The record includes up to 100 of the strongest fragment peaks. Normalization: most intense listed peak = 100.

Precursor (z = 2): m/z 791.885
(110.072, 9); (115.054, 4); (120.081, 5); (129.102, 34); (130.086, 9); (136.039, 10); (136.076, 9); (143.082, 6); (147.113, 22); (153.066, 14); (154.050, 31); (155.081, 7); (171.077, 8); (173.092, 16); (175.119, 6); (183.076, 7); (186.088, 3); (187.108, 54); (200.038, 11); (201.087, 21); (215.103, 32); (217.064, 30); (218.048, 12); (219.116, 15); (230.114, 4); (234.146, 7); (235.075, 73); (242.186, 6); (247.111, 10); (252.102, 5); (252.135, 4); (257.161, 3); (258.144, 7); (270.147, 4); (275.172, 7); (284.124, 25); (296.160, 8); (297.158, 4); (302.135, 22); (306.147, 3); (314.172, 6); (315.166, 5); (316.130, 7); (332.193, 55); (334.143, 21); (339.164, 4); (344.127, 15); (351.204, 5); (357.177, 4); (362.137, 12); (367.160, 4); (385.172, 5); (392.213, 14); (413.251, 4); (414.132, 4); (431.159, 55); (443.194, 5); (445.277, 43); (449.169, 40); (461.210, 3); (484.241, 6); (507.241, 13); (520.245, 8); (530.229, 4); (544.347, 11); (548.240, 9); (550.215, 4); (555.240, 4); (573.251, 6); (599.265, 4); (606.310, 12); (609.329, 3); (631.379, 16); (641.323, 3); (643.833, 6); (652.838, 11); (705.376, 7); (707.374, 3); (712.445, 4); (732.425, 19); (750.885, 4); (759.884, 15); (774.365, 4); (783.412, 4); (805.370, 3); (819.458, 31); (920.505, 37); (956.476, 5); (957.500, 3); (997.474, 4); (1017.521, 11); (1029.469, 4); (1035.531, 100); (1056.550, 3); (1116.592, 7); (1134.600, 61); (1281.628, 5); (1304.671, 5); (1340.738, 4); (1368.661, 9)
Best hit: DVSM[Oxidation]VDTSTSVLGQK
Match probability: 99%
Formula: C64H111N17O27S
Theoretical neutral mass: 1581.7556 Da
Share of listed intensity explained: 71%
Bond coverage: 13 of 14
From protein: Glycolate Oxidase (GOX, D8LDI6)
Location: 77-91
Residues whose order the peaks leave open: D1-V2
Matched peaks:
ion	m/z
y1-H2O	129.102
y1-NH3	130.086
y1	147.113
int. GQ	186.088
a2	187.108
b2	215.103
int. SM[Oxidation]-H2O	217.064
int. M[Oxidation]V-CO	219.116
int. SM[Oxidation]	235.075
int. M[Oxidation]V	247.111
y2-H2O	257.161
y2-NH3	258.144
y2	275.172
b3-H2O	284.124
b3	302.135
y3-NH3	315.166
int. VSM[Oxidation]-H2O	316.130
y3	332.193
int. VSM[Oxidation]	334.143
int. M[Oxidation]VD	362.137
b4-CH4SO	385.172
b4-H2O	431.159
y4	445.277
b4	449.169
b5-CH4SO	484.241
a5	520.245
b5-H2O	530.229
y5	544.347
b5	548.240
b6-CH4SO	599.265
y6	631.379
y12 2+	641.323
y7	732.425
precursor-CH4SO 2+	759.884
y8	819.458
y9	920.505
y10-H2O	1017.521
y10	1035.531
y11-H2O	1116.592
y11	1134.600
y12	1281.628
y13-CH4SO	1304.671
y13	1368.661

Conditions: Source organism: Ectocarpus siliculosus. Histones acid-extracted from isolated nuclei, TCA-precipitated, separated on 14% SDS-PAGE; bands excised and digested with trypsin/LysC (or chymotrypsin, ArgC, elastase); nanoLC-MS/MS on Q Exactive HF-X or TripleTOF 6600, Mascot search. Sample conditions: strain: Ec32; material: histones from isolated nuclei; extract: acid-extracted histones, SDS-PAGE gel band, protease digest. For digestion, trypsin was used. Spectra were recorded on Q Exactive HF-X using HCD fragmentation.